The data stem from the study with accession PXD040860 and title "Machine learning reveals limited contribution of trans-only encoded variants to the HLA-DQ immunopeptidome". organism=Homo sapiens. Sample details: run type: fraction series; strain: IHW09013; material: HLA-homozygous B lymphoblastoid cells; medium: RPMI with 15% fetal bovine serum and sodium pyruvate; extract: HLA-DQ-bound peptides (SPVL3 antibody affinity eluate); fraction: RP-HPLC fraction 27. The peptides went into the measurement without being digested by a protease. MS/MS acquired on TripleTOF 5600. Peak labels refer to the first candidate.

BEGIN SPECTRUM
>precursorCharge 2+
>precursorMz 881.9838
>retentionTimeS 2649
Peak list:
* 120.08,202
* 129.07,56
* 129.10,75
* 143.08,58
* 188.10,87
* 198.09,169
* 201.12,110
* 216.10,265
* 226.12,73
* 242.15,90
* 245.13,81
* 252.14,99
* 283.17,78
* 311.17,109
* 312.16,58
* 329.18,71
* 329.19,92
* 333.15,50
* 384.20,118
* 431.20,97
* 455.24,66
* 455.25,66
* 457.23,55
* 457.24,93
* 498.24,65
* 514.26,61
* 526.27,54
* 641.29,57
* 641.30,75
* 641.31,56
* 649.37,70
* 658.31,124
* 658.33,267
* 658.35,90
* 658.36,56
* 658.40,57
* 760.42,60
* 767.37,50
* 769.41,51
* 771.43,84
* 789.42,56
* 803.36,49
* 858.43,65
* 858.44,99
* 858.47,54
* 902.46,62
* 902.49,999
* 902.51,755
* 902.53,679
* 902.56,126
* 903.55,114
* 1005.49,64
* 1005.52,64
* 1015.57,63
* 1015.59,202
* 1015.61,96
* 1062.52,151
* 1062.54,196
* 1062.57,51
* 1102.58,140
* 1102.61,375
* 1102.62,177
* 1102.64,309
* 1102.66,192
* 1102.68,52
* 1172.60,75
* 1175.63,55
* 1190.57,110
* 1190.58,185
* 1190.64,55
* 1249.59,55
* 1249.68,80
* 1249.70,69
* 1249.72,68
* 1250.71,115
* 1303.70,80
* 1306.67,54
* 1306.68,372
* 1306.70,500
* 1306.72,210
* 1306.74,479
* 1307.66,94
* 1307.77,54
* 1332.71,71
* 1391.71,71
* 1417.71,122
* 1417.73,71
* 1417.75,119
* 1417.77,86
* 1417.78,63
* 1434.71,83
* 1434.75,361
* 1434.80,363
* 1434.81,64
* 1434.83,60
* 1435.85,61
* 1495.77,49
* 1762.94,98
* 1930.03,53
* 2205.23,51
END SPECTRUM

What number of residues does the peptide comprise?
Its length is 16 residues.

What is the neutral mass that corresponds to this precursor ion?
1761.953 Da, calculated as (m/z − 1.00728) × 2.

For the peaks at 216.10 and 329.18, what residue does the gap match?
For a gap of 113.08, the match is leucine or isoleucine (L/I), with residue mass 113.08.

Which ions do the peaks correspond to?
658.40 is y6, 902.51 is y8, 1015.59 is y9, 1102.62 is y10, 1249.70 is y11, 1306.72 is y12, 1434.75 is y13, 216.10 is b2, 329.18 is b3, 457.24 is b4, 514.26 is b5, 1332.71 is b12, 1417.75 is y13-NH3, 198.09 is b2-H2O, 311.17 is b3-H2O, 312.16 is b3-NH3, 658.35 is b12-NH3 2+, 188.10 is a2, 1762.94 is p, 333.15 is internal QGF, 658.33 is internal PFRAAD, 120.08 is immonium F

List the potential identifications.
NTLQGFSIPFRAADLL
Match confidence: secure

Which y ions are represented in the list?
y6, y8, y9, y10, y11, y12 and y13.

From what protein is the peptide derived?
Sortilin-related receptor (SORL1, Q92673), residues 195 to 210.

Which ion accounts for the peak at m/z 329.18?
That's b3 at m/z 329.18, in other words the first 3 residues (NTL), charge 1+.